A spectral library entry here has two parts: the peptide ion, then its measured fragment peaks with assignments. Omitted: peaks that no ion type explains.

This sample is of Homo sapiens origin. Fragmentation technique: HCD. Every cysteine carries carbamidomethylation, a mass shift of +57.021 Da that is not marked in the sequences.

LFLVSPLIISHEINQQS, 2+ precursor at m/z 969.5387
120.08 / 15 immonium F
185.16 / 7 internal LV-28
187.11 / 4 internal VS
213.16 / 6 internal LV
216.10 / 12 y2-18
217.08 / 8 y2-17
233.16 / 43 a2
234.11 / 9 y2
243.11 / 7 internal NQ
261.16 / 100 b2
282.18 / 6 internal LVS-18
298.18 / 5 internal SPL
300.19 / 8 internal LVS
344.16 / 7 y3-18
354.14 / 6 internal SHE
360.23 / 7 internal FLV
371.17 / 4 internal NQQ
374.24 / 58 b3
445.32 / 7 a4
447.26 / 5 internal FLVS
467.23 / 6 internal ISHE
473.31 / 6 b4
476.21 / 5 y4
524.34 / 4 internal PLIIS
532.35 / 4 a5
542.33 / 5 b5-18
560.34 / 6 b5
661.41 / 4 internal PLIISH
837.38 / 4 y7-18
855.39 / 8 y7
942.42 / 11 y8
1038.48 / 6 y9-17
1055.51 / 11 y9
1168.59 / 6 y10
1349.78 / 6 b12
1360.71 / 7 y12-18
1361.71 / 11 y12-17
1378.73 / 32 y12
1448.74 / 5 y13-17
1462.88 / 7 b13
1465.76 / 25 y13
1564.84 / 4 y14
1565.84 / 5 y14+i
1576.92 / 5 b14
Est. probability: 0.99